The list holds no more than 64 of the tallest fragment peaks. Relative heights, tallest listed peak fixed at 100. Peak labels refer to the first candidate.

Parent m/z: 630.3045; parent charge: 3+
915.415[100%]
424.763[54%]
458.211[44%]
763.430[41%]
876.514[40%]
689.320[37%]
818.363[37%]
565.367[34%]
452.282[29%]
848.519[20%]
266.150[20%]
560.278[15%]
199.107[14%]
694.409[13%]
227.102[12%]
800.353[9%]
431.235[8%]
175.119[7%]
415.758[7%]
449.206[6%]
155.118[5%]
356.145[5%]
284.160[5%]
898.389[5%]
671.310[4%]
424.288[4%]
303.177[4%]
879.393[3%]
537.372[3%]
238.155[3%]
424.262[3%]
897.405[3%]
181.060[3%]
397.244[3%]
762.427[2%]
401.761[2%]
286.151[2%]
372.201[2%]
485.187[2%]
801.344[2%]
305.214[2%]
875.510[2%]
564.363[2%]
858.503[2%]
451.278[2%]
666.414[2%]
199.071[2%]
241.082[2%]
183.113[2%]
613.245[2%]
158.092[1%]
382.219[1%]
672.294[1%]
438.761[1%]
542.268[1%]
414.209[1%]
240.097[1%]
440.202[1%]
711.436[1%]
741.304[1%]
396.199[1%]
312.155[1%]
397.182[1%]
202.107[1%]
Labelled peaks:
y1-NH3: 158.092
y1: 175.119
int PE-CO: 199.107
int PE: 227.102
y2-NH3: 286.151
y2: 303.177
whole tag: 305.214
int PEE: 356.145
y3-NH3: 414.209
a1: 424.288
y3: 431.235
y7-H2O^2: 449.206
b1: 452.282
y7^2: 458.211
int PEEE: 485.187
a2: 537.372
y4-H2O: 542.268
y4: 560.278
b2: 565.367
int PEEEQ: 613.245
a3: 666.414
y5-H2O: 671.310
y5-NH3: 672.294
y5: 689.320
b3: 694.409
int PEEEQQ: 741.304
b4-H3PO4: 763.430
y6-H2O: 800.353
y6-NH3: 801.344
y6: 818.363
b5-H3PO4: 876.514
y7-H2O: 897.405
y7-NH3: 898.389
y7: 915.415
Match: [TMTpro]-FLES[Phospho]LPEEEQQR
Probability correct: 99%
Runners-up: none in contention
Mods: a TMTpro tag on the N-terminus and phosphorylation on S4; Elemental formula: C73[13C]7H127N18[15N]2O30P; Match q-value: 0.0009; Taxon: Homo sapiens; Order not shown by the fragments: S4-L5

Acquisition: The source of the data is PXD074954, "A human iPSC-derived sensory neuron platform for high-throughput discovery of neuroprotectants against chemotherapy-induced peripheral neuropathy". The sample was taken from Homo sapiens. The sample: run type: fraction series; extract: Fe-NTA phosphopeptide enrichment; fraction: 23. Cleavage enzyme: trypsin. The instrument in this experiment was Orbitrap Ascend; ions were fragmented by HCD.